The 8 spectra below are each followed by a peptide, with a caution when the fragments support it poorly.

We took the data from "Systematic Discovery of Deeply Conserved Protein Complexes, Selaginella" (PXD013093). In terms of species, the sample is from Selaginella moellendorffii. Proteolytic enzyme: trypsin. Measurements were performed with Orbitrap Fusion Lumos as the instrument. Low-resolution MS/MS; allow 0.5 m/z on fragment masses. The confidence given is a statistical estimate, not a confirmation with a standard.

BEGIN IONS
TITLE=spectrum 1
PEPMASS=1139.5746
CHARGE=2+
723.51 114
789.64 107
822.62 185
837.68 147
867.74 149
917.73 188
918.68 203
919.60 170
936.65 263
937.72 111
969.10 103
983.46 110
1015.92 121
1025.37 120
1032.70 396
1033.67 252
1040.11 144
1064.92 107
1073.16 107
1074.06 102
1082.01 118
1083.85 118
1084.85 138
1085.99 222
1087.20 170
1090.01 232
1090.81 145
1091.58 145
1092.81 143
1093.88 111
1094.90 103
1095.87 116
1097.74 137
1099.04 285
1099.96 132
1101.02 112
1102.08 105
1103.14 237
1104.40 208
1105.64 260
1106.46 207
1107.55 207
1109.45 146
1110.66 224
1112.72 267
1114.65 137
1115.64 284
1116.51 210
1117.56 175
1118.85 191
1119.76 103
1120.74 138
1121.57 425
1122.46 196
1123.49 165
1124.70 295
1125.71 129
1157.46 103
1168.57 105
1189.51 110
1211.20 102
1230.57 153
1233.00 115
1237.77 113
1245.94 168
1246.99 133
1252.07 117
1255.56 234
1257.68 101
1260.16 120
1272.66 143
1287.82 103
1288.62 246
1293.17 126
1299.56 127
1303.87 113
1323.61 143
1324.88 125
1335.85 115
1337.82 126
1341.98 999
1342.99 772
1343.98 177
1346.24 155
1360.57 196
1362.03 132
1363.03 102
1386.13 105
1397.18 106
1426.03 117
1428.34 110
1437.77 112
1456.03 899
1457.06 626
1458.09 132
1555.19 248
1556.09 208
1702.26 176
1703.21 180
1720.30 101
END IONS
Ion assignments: y6 at 789.64, y7 at 917.73, y8 at 1032.70, y11 at 1341.98, y12 at 1456.03, y13 at 1555.19, y14 at 1702.26, b6 at 723.51, b7 at 822.62, b8 at 936.65, b11 at 1245.94, b8-H2O at 918.68, b8 M+1 at 937.72, b11 M+1 at 1246.99, y11 M+1 at 1342.99, y12 M+1 at 1457.06, y13 M+1 at 1556.09, y14 M+1 at 1703.21
Peptide candidates:
#1 TM[Oxidation]VDLFVNPVLDQWNQVSR at M+1 - 0.70

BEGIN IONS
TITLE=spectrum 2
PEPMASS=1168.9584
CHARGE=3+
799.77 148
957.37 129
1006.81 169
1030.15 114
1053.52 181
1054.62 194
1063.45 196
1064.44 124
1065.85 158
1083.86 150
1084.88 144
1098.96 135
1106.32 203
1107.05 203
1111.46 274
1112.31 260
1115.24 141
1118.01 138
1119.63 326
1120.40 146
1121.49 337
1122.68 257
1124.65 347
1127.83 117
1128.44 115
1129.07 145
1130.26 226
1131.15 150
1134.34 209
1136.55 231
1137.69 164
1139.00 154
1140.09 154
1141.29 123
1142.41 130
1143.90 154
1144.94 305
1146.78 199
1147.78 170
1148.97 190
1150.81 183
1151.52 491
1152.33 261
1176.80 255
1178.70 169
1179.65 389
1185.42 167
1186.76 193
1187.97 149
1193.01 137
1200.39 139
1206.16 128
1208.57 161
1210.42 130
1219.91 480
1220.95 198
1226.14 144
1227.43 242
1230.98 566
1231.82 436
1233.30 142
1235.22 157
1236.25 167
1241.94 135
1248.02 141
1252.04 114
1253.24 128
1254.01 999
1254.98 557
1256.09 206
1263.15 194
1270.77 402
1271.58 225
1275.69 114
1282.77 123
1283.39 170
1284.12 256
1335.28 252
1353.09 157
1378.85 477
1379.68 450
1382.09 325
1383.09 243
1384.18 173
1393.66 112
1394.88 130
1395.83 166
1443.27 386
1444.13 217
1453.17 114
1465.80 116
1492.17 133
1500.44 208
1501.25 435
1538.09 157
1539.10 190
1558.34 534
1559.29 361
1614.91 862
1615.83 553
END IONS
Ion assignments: y7 at 799.77, y11 at 1254.01, y12 at 1382.09, y14 at 1538.09, y17^2+ at 957.37, y18^2+ at 1006.81, y19^2+ at 1063.45, y26^2+ at 1443.27, y27^2+ at 1500.44, b24^2+ at 1353.09, y30^3+ or y20^2+ at 1119.63, y11 M+1 at 1254.98, y12 M+1 at 1383.09
Peptide candidates:
#1 FKLDDESEAETILVEVFGVKPELDELIGLVR at M+2 - 0.40

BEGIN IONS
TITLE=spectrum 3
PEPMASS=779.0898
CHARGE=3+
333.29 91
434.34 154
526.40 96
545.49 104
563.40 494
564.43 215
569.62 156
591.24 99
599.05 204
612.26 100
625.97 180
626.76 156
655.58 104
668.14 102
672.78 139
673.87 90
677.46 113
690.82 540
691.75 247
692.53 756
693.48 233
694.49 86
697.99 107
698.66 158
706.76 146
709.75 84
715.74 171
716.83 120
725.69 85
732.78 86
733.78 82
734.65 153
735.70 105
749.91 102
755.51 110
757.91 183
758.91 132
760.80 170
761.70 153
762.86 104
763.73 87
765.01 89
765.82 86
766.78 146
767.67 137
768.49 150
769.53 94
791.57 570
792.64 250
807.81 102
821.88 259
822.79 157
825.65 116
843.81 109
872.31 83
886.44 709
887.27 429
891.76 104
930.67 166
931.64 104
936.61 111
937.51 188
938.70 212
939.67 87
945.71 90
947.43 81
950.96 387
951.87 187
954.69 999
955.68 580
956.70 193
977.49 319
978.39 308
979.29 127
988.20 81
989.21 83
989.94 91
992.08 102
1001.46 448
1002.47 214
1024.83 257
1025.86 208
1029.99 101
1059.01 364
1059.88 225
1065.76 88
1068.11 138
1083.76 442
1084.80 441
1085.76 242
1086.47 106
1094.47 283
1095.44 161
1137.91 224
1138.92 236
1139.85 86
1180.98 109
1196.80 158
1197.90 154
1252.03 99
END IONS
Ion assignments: y4 at 563.40, y5 at 692.53, y6 at 791.57, y7 at 954.69, y8 at 1083.76, y9 at 1196.80, y9^2+ at 599.05, y10^2+ at 655.58, b6 at 725.69, b9 at 1024.83, b10 at 1137.91, b10^2+ at 569.62, b12^2+ at 690.82, b14^2+ at 821.88, b15^2+ at 886.44, b16^2+ at 950.96, b17^2+ at 1001.46, b18^2+ at 1094.47, y4-H2O at 545.49, y7-H2O at 936.61, y4 M+1 at 564.43, y5 M+1 at 693.48, y6 M+1 at 792.64, y7 M+1 at 955.68, b9 M+1 at 1025.86
Peptide candidates:
#1 AKPIWESLVILEYVEETWK at M+2 - 0.99
Bond coverage: 11 of 18
Order not fixed by the main ion series: A1-E6, S7-V9

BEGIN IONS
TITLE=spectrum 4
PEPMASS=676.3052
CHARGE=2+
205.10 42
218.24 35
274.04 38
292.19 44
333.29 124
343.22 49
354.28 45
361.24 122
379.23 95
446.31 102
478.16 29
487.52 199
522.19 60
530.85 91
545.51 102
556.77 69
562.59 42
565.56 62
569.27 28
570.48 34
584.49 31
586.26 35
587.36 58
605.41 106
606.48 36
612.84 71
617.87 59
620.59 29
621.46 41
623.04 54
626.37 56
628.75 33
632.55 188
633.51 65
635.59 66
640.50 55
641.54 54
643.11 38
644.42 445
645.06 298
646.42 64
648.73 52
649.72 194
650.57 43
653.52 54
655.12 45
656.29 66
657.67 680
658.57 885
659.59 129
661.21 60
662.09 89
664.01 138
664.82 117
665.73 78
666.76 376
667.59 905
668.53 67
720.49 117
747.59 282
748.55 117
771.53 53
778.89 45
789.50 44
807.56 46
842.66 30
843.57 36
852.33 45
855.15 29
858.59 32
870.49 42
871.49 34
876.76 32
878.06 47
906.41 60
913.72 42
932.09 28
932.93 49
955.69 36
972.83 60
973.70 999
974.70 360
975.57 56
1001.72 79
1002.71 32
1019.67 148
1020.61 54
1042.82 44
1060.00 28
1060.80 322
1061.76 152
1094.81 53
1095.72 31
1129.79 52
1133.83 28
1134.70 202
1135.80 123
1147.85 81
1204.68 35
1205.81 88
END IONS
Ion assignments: y2 at 218.24, y3 at 333.29, y4 at 446.31, y5 at 545.51, y6 at 632.55, y7 at 747.59, y9 at 973.70, y9^2+ at 487.52, y10 at 1060.80, y10^2+ at 530.85, y11 at 1147.85, y12 at 1204.68, b3 at 292.19, b4 at 379.23, b6 at 605.41, b7 at 720.49, b8 at 807.56, b10 at 1019.67, b11 at 1134.70, b12 at 1205.81, y8-H2O at 858.59, y9-H2O at 955.69, y11-H2O at 1129.79, b4-H2O at 361.24, b6-H2O at 587.36, b8-H2O at 789.50, precursor-H2O^2+ at 667.59, b6 M+1 at 606.48, y6 M+1 at 633.51, y7 M+1 at 748.55, y9 M+1 at 974.70, b10 M+1 at 1020.61, y10 M+1 at 1061.76, b11 M+1 at 1135.80
Peptide candidates:
#1 M[Oxidation]GSSPEN[Deamidated]SVIDAK - 0.99
Precursor error: -1.1 ppm
Bond coverage: 11 of 12
Order not fixed by the main ion series: P5-E6

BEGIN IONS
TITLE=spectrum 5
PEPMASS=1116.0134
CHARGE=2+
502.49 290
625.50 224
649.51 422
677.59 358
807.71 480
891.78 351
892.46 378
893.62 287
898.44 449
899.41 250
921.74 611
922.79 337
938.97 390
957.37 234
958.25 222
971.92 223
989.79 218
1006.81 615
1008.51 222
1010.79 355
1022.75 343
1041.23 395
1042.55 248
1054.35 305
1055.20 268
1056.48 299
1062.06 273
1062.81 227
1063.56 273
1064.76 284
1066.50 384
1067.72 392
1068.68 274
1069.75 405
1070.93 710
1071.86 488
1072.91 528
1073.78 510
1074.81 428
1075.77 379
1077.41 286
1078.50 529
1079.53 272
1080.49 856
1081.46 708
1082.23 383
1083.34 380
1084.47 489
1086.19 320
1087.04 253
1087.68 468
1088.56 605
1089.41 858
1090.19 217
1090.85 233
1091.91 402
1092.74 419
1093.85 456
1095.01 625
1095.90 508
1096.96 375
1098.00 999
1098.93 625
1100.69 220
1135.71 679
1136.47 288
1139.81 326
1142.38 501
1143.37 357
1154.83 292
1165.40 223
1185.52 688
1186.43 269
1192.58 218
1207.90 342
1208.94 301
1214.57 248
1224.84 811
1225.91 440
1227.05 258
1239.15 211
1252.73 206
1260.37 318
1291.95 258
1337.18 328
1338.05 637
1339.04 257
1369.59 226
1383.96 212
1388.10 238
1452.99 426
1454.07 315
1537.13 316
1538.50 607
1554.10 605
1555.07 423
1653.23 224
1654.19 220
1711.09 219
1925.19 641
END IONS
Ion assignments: y4 at 502.49, y5 at 649.51, y7 at 807.71, y8 at 921.74, y9 at 1022.75, y11 at 1224.84, y12 at 1338.05, y13 at 1452.99, y14 at 1554.10, y15 at 1653.23, b6 at 677.59, b8 at 893.62, b9 at 1006.81, b16-H2O at 1711.09, y8 M+1 at 922.79, y11 M+1 at 1225.91, y12 M+1 at 1339.04, y13 M+1 at 1454.07, y14 M+1 at 1555.07, y15 M+1 at 1654.19
Peptide candidates:
#1 DSMLMVTDLDSTNGTFVNNR at M+1 - 0.99
Bond coverage: 10 of 19
Order not fixed by the main ion series: D1-M5, D10-S11, G14-T15, V17-R20

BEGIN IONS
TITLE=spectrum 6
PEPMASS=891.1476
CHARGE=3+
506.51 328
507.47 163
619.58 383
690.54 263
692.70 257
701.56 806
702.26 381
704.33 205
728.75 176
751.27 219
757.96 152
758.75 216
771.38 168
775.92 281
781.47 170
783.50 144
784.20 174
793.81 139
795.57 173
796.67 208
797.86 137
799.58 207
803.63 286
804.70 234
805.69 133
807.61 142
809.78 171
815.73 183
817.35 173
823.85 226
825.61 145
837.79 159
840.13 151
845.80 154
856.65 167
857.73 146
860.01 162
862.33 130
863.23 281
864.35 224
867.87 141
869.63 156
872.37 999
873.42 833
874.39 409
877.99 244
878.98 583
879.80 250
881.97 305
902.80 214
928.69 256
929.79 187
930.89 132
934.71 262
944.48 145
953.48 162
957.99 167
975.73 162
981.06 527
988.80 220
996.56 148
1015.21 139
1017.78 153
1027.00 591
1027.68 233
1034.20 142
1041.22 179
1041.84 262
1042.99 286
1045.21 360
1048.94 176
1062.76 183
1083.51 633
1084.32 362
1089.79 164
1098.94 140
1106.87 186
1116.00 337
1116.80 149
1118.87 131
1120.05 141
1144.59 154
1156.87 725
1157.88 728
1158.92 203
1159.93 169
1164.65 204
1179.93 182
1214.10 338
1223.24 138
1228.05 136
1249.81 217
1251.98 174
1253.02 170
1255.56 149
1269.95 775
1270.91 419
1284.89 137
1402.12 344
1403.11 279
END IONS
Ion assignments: y4 at 506.51, y5 at 619.58, y6 at 690.54, y7 at 803.63, y8 at 902.80, y9 at 1017.78, y10 at 1118.87, y13 at 1402.12, y13^2+ at 701.56, y15^2+ at 815.73, y16^2+ at 872.37, b9 at 928.69, b10 at 1041.84, b12 at 1269.95, b18^2+ at 934.71, b20^2+ at 1027.00, b21^2+ at 1083.51, b11 or b22^2+ at 1156.87, b9 M+1 at 929.79, b12 M+1 at 1270.91, y13 M+1 at 1403.11
Peptide candidates:
#1 LLESADDLALDIPDATDVLALFLAR at M+1 - 0.99
Bond coverage: 10 of 24
Order not fixed by the main ion series: L1-A9, D11-I12, P13-A15, F22-R25

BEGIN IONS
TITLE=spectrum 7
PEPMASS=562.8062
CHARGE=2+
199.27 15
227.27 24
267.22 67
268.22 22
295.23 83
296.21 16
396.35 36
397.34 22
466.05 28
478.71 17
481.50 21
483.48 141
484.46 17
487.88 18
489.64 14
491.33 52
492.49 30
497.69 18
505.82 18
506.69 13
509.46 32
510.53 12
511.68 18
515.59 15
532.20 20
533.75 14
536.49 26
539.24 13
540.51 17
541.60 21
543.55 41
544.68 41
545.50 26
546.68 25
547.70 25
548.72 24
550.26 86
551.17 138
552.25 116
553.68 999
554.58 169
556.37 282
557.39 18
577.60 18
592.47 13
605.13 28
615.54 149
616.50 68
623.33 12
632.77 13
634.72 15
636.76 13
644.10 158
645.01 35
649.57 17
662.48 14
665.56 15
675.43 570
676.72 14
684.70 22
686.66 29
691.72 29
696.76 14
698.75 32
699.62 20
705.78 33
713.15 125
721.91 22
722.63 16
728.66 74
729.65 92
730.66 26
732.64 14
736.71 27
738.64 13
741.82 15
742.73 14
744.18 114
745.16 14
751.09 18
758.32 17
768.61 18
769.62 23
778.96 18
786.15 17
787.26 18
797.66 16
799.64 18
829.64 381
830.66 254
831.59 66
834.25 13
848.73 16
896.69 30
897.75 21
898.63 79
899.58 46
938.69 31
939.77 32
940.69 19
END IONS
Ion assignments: y5 at 615.54, y6 at 728.66, y7 at 829.64, b2 at 295.23, b3 at 396.35, b4 at 509.46, b4-H2O at 491.33, a2 at 267.22, precursor-H2O^2+ at 553.68, b4 M+1 at 510.53, y5 M+1 at 616.50
Peptide candidates:
#1 FFTLPLEEK at M+1 - 0.85
Bond coverage: 3 of 8
Order not fixed by the main ion series: P5-K9

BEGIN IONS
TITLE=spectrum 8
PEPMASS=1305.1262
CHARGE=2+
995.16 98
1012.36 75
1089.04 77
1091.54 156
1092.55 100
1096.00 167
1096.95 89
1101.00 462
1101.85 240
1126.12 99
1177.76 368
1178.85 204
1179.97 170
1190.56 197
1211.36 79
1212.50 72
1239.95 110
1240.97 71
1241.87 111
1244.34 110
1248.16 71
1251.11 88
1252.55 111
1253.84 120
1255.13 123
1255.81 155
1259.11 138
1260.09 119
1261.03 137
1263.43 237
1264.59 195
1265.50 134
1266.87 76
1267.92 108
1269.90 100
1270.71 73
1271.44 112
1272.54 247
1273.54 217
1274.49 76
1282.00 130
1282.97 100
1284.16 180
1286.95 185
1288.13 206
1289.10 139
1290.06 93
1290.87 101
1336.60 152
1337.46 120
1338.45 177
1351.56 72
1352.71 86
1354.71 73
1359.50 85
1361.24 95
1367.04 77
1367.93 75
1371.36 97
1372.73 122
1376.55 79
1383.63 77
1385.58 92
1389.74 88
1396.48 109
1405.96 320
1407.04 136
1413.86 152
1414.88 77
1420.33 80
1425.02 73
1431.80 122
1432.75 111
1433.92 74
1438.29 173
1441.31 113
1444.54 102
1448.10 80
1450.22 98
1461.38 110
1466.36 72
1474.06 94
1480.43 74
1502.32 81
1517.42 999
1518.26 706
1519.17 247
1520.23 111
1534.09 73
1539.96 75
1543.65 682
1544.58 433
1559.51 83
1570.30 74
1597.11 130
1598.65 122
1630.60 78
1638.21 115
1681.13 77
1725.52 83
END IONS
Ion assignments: none made
Peptide candidates: no peptide assigned